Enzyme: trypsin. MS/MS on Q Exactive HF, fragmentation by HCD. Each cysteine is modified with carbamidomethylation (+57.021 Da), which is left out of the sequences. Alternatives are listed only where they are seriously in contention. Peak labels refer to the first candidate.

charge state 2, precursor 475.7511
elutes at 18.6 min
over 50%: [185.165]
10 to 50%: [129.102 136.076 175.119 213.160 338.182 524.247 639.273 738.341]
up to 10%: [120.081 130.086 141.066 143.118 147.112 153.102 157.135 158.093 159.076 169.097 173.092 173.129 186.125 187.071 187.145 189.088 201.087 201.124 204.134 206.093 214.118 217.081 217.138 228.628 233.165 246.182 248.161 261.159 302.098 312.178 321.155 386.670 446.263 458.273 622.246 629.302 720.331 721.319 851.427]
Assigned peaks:
| m/z | ion |
|---|---|
| 175.119 | y1 |
| 338.182 | y2 |
| 524.247 | y4 |
| 639.273 | y5 |
| 738.341 | y6 |
| 851.427 | y7 |
| 213.160 | b2 |
| 158.093 | y1-17 |
| 321.155 | y2-17 |
| 622.246 | y5-17 |
| 720.331 | y6-18 |
| 721.319 | y6-17 |
| 185.165 | a2 |
| 159.076 | internal-GE-28 |
| 187.071 | internal-GE |
| 302.098 | internal-N[Deamidated]GE |
| 136.076 | imm Y |
Suggested sequence: VLVN[Deamidated]GEYR [99%]
Modified residues: deamidation on N4
Mass error: +0.8 ppm
Intensity explained: 81%
Bond coverage: 6 of 7
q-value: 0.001
Measured neutral mass: 949.488 Da